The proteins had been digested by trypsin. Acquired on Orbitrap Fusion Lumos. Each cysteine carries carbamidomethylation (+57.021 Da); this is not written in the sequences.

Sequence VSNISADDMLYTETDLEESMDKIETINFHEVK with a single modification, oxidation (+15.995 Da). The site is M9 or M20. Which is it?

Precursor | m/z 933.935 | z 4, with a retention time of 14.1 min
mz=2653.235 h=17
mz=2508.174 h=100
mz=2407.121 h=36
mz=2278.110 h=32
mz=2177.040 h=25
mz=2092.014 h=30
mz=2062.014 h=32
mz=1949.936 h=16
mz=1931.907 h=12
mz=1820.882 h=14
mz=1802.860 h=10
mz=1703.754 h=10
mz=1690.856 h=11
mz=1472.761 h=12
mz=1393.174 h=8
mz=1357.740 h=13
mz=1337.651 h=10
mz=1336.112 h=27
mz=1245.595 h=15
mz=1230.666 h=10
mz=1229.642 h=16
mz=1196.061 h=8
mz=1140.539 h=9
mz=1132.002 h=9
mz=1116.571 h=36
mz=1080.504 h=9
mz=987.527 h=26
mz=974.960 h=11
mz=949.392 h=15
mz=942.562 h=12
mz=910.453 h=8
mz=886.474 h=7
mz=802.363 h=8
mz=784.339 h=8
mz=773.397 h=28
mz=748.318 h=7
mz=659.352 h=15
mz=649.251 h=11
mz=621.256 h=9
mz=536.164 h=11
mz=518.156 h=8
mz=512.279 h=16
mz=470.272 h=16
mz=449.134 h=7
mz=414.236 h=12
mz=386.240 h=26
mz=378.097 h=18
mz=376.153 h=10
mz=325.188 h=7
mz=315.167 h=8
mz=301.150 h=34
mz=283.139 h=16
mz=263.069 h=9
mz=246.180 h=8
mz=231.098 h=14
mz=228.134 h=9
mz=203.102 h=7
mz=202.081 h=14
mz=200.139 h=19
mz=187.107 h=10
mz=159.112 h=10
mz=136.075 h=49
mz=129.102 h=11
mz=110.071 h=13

VSNISADDM(ox)LYTETDLEESMDKIETINFHEVK, modified at M9. Ion(s) y19 at 2278.110, y20 at 2407.121 and y21 at 2508.174: match for M9, no match for M20.

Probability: 99%
Marked peaks:
  110.07 imm(H)
  129.10 y1-H2O
  136.08 imm(Y)
  159.11 a2
  187.11 b2
  200.14 internal-NI-CO
  202.08 internal-SN
  203.10 internal-TE-CO
  228.13 internal-NI
  231.10 internal-TE
  246.18 y2
  263.07 internal-DM(ox)
  283.14 b3-H2O
  301.15 b3
  315.17 internal-SNI
  376.15 internal-DM(ox)L
  378.10 internal-DDM(ox)
  386.24 a4
  414.24 b4
  449.13 internal-ADDM(ox)
  512.28 y4
  659.35 y5
  773.40 y6
  784.34 b8-H2O
  802.36 b8
  886.47 y7
  910.45 y15++
  949.39 b9
  974.96 y16++
  987.53 y8
  1080.50 y18-NH3++
  1116.57 y9
  1229.64 y10
  1245.60 y21-H2O++
  1336.11 y22++
  1357.74 y11
  1472.76 y12
  1690.86 y14
  1802.86 y15-NH3
  1931.91 y16-NH3
  2062.01 y17
  2177.04 y18
  2278.11 y19
  2407.12 y20
  2508.17 y21
  2653.24 y22-H2O